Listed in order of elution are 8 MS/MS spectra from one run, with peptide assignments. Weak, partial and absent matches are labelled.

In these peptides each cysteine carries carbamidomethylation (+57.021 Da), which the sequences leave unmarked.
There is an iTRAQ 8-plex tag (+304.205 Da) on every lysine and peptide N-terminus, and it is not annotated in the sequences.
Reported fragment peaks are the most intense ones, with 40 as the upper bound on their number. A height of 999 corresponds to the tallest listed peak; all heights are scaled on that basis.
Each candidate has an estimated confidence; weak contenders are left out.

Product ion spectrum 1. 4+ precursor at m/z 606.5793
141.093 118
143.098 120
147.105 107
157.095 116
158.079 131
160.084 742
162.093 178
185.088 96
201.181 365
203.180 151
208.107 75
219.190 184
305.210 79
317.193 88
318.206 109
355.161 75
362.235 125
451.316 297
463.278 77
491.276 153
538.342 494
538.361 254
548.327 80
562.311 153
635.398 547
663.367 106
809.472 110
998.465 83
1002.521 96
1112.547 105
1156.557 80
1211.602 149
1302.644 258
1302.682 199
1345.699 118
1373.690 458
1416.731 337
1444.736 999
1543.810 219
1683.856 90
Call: GEATAERPGEAAVASSPSK (confident)
Error: -1.3 ppm
Fragment annotation: 305.210 = intact tag; 318.206 = y3 2+; 355.161 = int(PGEA); 362.235 = b1; 451.316 = y1; 463.278 = a2; 491.276 = b2; 538.342 = y2; 562.311 = b3; 635.398 = y3; 663.367 = b4; 809.472 = y5; 1002.521 = b7-NH3; 1302.644 = b10; 1345.699 = a11; 1373.690 = b11; 1416.731 = a12; 1444.736 = b12; 1543.810 = b13; 1683.856 = b15-H2O

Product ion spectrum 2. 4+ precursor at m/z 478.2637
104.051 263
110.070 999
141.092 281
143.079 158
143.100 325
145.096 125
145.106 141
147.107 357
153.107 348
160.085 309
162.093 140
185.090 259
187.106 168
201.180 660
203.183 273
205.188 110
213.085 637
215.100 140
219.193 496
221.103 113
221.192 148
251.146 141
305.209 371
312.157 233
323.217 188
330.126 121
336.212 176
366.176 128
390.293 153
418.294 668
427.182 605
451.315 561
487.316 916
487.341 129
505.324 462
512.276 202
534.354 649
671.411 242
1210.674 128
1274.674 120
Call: ISMPDVDLHM[Oxidation]K (leaning); alternatively ISM[Oxidation]PDVDLHMK (doubtful)
Fragment annotation for the leading candidate: 104.051 = immonium M; 110.070 = immonium H; 312.157 = int(PDV); 366.176 = int(DLH); 418.294 = b1; 427.182 = int(PDVD); 451.315 = y1; 487.316 = b2-H2O; 505.324 = b2; 534.354 = y2-CH4SO; 671.411 = y3-CH4SO; 1210.674 = y8-CH4SO; 1274.674 = y8

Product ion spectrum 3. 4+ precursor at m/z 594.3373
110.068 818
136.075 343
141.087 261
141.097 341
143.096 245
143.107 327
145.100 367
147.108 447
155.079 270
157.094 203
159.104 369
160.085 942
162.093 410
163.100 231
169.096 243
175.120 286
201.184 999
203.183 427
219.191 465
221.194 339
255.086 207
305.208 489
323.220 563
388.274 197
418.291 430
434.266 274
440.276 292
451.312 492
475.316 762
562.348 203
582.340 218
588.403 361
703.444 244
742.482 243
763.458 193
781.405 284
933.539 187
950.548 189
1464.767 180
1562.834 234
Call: LGPLGAPGEDGRPGPPGSIGIR (fairly confident)
Error: +5.4 ppm
Fragment annotation: 175.120 = y1; 418.291 = b1; 475.316 = b2; 582.340 = y12 2+; 742.482 = b5; 781.405 = y16 2+; 950.548 = y10; 1464.767 = y15

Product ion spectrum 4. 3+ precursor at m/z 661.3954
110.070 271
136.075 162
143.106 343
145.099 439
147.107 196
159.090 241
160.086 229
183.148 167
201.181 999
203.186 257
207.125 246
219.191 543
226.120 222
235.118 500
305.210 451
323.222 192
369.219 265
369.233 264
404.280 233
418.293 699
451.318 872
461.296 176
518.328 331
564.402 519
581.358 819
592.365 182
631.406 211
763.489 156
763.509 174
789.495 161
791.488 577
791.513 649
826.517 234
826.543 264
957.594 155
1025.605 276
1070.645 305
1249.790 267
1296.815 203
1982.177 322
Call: IYPLPHMYVIK (confident)
Error: -2.0 ppm
Fragment annotation: 110.070 = immonium H; 136.075 = immonium Y; 305.210 = intact tag; 418.293 = b1; 451.318 = y1; 564.402 = y2; 581.358 = b2; 791.488 = b4; 826.543 = y4; 1025.605 = b6; 1982.177 = precursor

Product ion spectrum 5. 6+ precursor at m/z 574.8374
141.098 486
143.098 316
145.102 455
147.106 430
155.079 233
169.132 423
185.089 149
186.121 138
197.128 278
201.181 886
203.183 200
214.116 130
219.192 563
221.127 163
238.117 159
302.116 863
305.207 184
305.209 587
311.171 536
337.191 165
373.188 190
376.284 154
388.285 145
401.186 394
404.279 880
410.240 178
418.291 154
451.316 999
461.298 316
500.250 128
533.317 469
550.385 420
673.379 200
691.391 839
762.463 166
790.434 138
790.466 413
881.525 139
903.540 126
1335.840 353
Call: VETGVLKPGM[Oxidation]VVTFAPVNVTTEVK (fairly confident)
Error: -2.0 ppm
Fragment annotation: 302.116 = int(PGM[Oxidation]); 305.209 = intact tag; 311.171 = int(PVN); 376.284 = a1; 401.186 = int(PGM[Oxidation]V); 404.279 = b1; 410.240 = int(PVNV); 451.316 = y1; 500.250 = int(PGM[Oxidation]VV); 533.317 = b2; 550.385 = y2; 673.379 = b4-H2O; 691.391 = b4; 762.463 = y4-H2O; 790.466 = b5; 881.525 = y5; 903.540 = b6; 1335.840 = b7

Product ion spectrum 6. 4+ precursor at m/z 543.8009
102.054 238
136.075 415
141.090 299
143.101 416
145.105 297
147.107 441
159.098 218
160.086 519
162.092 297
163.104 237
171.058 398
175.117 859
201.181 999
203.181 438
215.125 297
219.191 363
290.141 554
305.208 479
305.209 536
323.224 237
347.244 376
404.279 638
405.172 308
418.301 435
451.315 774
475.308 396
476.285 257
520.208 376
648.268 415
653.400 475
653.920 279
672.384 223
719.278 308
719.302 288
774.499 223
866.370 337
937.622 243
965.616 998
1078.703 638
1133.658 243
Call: VKELVEFAQDDDR (confident)
Error: +2.8 ppm
Fragment annotation: 102.054 = immonium E; 175.117 = y1; 290.141 = y2; 404.279 = b1; 405.172 = y3; 520.208 = y4; 648.268 = y5; 653.920 = b6 2+; 719.302 = y6; 774.499 = int(KELV); 866.370 = y7; 937.622 = a3; 965.616 = b3; 1078.703 = b4

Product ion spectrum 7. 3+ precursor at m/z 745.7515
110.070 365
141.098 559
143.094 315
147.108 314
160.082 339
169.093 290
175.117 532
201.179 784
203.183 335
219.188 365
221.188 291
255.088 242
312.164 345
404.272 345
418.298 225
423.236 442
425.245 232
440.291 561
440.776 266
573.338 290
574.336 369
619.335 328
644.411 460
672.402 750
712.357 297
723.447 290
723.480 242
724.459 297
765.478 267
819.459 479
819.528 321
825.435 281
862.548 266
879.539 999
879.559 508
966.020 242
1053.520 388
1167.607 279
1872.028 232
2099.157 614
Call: VIKDFMIQGGDFTR (tentative)
Fragment annotation: 175.117 = y1; 423.236 = y3

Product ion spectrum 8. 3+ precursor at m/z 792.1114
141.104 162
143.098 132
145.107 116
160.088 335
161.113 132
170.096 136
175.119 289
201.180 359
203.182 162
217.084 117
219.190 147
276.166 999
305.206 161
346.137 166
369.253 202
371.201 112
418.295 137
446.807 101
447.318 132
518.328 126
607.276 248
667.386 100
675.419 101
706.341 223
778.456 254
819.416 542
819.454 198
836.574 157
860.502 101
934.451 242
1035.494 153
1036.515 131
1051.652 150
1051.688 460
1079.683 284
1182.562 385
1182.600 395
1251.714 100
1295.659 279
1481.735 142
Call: KVGWIFTDLVSEDTR (confident)
Error: -1.3 ppm
Fragment annotation: 175.119 = y1; 276.166 = y2; 369.253 = b1 2+; 607.276 = y5; 706.341 = y6; 778.456 = b8 2+; 819.416 = y7; 836.574 = b2; 934.451 = y8; 1035.494 = y9; 1051.688 = a4; 1079.683 = b4; 1182.562 = y10; 1295.659 = y11; 1481.735 = y12

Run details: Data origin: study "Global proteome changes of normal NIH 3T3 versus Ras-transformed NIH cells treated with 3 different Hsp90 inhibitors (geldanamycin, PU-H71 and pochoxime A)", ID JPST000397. Organism: Mus musculus. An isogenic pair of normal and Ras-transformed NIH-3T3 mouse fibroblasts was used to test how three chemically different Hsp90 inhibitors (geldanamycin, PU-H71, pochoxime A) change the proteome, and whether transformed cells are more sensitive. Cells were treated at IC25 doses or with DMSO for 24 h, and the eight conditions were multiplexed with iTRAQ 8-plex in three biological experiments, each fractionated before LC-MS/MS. The sample: material: cultured fibroblast cells; time: 24 h treatment; medium: DMEM with 10% fetal bovine serum; mixed in run: normal NIH-3T3 and Ras-transformed NIH-3T3 cells treated with vehicle (DMSO), geldanamycin, PU-H71 or pochoxime A. Enzyme: trypsin. Mass spectrometer: TripleTOF 5600.